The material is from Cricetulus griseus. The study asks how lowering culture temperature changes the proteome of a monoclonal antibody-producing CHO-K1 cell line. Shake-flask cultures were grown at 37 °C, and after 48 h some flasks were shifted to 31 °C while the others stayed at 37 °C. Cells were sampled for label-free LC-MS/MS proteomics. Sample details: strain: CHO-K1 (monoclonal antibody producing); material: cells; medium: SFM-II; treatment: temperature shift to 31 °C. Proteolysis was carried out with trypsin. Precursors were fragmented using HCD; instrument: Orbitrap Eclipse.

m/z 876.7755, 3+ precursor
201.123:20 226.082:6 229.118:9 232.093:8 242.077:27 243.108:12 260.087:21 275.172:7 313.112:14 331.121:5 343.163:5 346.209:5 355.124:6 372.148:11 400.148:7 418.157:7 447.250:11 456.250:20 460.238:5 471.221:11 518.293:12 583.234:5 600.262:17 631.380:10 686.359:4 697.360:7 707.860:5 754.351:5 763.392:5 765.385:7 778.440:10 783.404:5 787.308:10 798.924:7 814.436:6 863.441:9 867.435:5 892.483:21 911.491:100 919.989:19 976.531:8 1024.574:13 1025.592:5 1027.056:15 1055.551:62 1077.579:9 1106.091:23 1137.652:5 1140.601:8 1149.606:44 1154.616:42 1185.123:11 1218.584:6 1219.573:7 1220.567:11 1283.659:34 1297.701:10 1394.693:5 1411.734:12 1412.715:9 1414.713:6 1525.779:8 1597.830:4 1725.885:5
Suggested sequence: DGSASGTTLLEALDC[Carbamidomethyl]ILPPTRPTDK (very high, 99%)
Modified residues: carbamidomethylation on C15 | Formula: C111H186N30O41S | Calculated monoisotopic mass: 2627.3112 Da | Precursor mass error: -2.5 ppm | Explained intensity: 56% | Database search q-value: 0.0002
Marked peaks:
201.123 20 LD-CO internal
226.082 6 ?
229.118 9 LD internal
232.093 8 a3
242.077 27 b3-H2O
243.108 12 ?
260.087 21 b3
275.172 7 ?
313.112 14 b4-H2O
331.121 5 b4
343.163 5 ?
346.209 5 ?
355.124 6 ?
372.148 11 ?
400.148 7 b5-H2O
418.157 7 b5
447.250 11 y8-H2O++
456.250 20 y8++
460.238 5 y4
471.221 11 ?
518.293 12 ?
583.234 5 ?
600.262 17 ?
631.380 10 ?
686.359 4 ?
697.360 7 ?
707.860 5 ?
754.351 5 ?
763.392 5 y13++
765.385 7 ?
778.440 10 ?
783.404 5 ?
787.308 10 ?
798.924 7 y14++
814.436 6 y7
863.441 9 y15++
867.435 5 ?
892.483 21 ?
911.491 100 y8
919.989 19 y16++
976.531 8 y17++
1024.574 13 y9
1025.592 5 ?
1027.056 15 y18++
1055.551 62 ?
1077.579 9 y19++
1106.091 23 y20++
1137.652 5 y10
1140.601 8 y21-H2O++
1149.606 44 y21++
1154.616 42 ?
1185.123 11 y22++
1218.584 6 ?
1219.573 7 ?
1220.567 11 ?
1283.659 34 ?
1297.701 10 y11
1394.693 5 y12-H2O
1411.734 12 ?
1412.715 9 y12
1414.713 6 ?
1525.779 8 y13
1597.830 4 ?
1725.885 5 y15